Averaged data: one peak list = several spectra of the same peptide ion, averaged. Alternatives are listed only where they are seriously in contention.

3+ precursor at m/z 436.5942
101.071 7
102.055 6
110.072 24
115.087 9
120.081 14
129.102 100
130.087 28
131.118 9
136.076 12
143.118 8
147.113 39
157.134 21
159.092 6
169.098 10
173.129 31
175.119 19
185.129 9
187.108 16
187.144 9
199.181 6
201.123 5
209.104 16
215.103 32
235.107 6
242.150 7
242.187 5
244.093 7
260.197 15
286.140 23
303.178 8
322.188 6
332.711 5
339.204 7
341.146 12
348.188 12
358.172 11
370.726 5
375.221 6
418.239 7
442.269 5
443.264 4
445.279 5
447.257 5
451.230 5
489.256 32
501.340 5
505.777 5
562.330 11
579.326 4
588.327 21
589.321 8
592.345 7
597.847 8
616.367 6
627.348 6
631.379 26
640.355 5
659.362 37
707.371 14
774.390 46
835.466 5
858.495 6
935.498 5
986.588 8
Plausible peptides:
1. LAHKEIDQILK (99%)
Calculated monoisotopic mass: 1306.7609 Da; Cleavages seen: 10 of 10; Protein match: Bifunctional aspartokinase/homoserine dehydrogenase 2 (metL, P00562); Residues: 332-342
Fragment assignments:
101.071 → imm. Q
102.055 → imm. E
110.072 → imm. H
129.102 → y1-H2O+
130.087 → y1-NH3+
147.113 → y1+
157.134 → a2+
185.129 → b2+
187.144 → y3++
242.187 → y2-H2O+
260.197 → y2+
322.188 → b3+
375.221 → y9+++
501.340 → y4+
562.330 → y9++
579.326 → b5+
597.847 → y10++
616.367 → y5+
858.495 → y7+
935.498 → b8+
986.588 → y8+

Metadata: Sample from Escherichia coli. Fragmentation used: HCD.